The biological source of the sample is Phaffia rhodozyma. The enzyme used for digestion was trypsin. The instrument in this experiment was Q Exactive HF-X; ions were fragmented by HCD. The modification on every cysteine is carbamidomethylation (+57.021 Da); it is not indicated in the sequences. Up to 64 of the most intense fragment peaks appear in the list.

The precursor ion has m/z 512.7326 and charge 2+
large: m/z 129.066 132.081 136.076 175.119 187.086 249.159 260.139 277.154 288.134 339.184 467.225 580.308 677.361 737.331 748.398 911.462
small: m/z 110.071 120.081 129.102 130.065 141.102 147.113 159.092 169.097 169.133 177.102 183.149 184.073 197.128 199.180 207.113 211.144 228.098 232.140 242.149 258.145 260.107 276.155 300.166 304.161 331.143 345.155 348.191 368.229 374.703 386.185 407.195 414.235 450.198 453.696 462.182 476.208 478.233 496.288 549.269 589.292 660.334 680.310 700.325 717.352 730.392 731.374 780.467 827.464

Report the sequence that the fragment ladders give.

The precursor has m/z 512.7326 and charge 2+, which gives a neutral mass of 1023.451 Da.

y ladder, starting at 19.018 for water plus a proton, read from the C-terminus:
y1 147.113: +128.095 = K
y2 276.155: +129.042 = E
y3 407.195: +131.040 = M
y4 478.233: +71.038 = A
y5 549.269: +71.036 = A
y6 680.310: +131.041 = M
y7 737.331: +57.021 = G
Going from the last y ion to the whole peptide (MH+): 287.13 = tentatively M + R, or T + W, order unknown

b ladder, starting at 1.007 for a proton, read from the N-terminus:
b2 288.134: +287.127 = tentatively M + R, or T + W, order unknown
b3 345.155: +57.021 = G

Sequence with mass gaps: {287.127}GMAAMEK.

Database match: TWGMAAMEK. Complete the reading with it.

TW accounts for the 287.127 gap (calc. 287.127).
Peptide mass: 1023.452 Da (calculated).

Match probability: 99%
What each peak is: 129.102 is y1-H2O, 147.113 is y1, 159.092 is immonium W, 258.145 is y2-H2O, 260.139 is a2, 276.155 is y2, 288.134 is b2, 345.155 is b3, 407.195 is y3, 453.696 is y8-NH3++, 478.233 is y4, 549.269 is y5, 680.310 is y6, 737.331 is y7
Another precursor seems to contribute: LYAPLYER (2+), giving 175.119 is y1, 277.154 is b2, 304.161 is y2, 348.191 is b3, 467.225 is y3, 580.308 is y4, 677.361 is y5, 748.398 is y6, 911.462 is y7